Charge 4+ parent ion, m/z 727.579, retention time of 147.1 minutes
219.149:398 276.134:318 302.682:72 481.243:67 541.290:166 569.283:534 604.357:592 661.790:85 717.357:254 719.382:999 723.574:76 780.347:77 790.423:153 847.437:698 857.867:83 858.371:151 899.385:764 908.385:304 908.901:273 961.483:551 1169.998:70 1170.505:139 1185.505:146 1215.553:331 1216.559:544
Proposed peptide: AGFVGHPMQMEHMGFGTMNGADGRPFK 0.90
PTMs: none
Molecular formula: C126H187N37O35S4
Bonds covered: 11 of 26
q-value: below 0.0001
Residues the ladder does not order: A1-F3, V4-H6, P7-E11, M13-G16, G23-K27
Peak identities: 604.357 [y5]; 302.682 [y5(2+)]; 719.382 [y6]; 790.423 [y7]; 847.437 [y8]; 961.483 [y9]; 481.243 [y9(2+)]; 1169.998 [y21(2+)]; 780.347 [y21(3+)]; 276.134 [b3]; 569.283 [b6]; 1185.505 [b11]; 661.790 [b12(2+)]; 857.867 [b16(2+)]; 908.385 [b17(2+)]; 899.385 [b17-H2O(2+)]; 541.290 [a6]; 858.371 [b16(2+) isotope]; 1170.505 [y21(2+) isotope]

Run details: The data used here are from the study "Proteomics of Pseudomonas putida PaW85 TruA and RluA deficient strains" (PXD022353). Species: Pseudomonas putida KT2440. Conditions of this sample: strain: PaW85 (KT2440 isogenic); material: whole cells; genotype: rluA deletion; medium: M9 glucose + casamino acids; time: mid-log phase. Protein cleavage by trypsin. Data were collected on LTQ Orbitrap XL.